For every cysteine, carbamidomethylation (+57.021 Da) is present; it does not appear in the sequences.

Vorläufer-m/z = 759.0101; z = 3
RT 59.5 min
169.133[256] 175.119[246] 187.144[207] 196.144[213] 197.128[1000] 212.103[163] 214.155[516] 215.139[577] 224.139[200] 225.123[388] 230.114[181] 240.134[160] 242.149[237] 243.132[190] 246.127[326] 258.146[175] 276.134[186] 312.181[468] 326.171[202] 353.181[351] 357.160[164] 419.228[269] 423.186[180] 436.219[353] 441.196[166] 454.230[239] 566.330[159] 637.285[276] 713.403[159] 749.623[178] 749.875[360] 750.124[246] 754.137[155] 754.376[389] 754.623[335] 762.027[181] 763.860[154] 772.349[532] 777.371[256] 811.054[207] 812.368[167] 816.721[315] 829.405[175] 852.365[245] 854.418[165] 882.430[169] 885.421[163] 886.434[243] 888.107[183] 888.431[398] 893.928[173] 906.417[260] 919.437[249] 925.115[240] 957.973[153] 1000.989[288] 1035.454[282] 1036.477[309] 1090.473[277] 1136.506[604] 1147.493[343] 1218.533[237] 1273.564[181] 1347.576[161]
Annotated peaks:
a2	215.139
y14^2	772.349
y2	312.181
b2-18	225.123
y10	1147.493
y9	1090.473
y1	175.119
y15^2	852.365
internal PVEAG	454.230
y11	1218.533
internal PVE	326.171
b2	243.132
b4-18	441.196
internal CPV	357.160
internal GPG	212.103
y12	1347.576
Suggested sequence: ELESLCPVEAGPGTCTFDHR (0.90)
Calculated monoisotopic mass: 2274.0045 Da
Precursor error: +1.7 ppm
Intensity explained: 27%
Bonds covered: 9 of 19
Protein match: 2',5'-phosphodiesterase 12 (Pde12, Q3TIU4)
Taxon: Mus musculus
Neutral mass: 2274.008 Da
Likely co-fragmented peptide: QLQTLFQEEKELGTLHTEETQEGSQK (4+, m/z 758.63): b2 242.149, y4 419.228, y7 777.371, y8 906.417, y9 1035.454, y10 1136.506, y11 1273.564

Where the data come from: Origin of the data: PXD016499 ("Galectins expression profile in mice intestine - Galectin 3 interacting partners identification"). Organism(s): Mus musculus. The study asks whether glycolipid- and galectin-driven (GL-Lect) endocytosis operates in mouse intestinal enterocytes. Galectins in jejunum enterocyte lysates were enriched with lactose beads and identified by MS. His-tagged galectin-3 bound to jejunum (versus PBS alone) was pulled down with Ni-NTA to identify its binding partners. Sample conditions: strain: C57BL/6; material: jejunum enterocytes. The peptides result from digestion with trypsin. Dissociation method: HCD.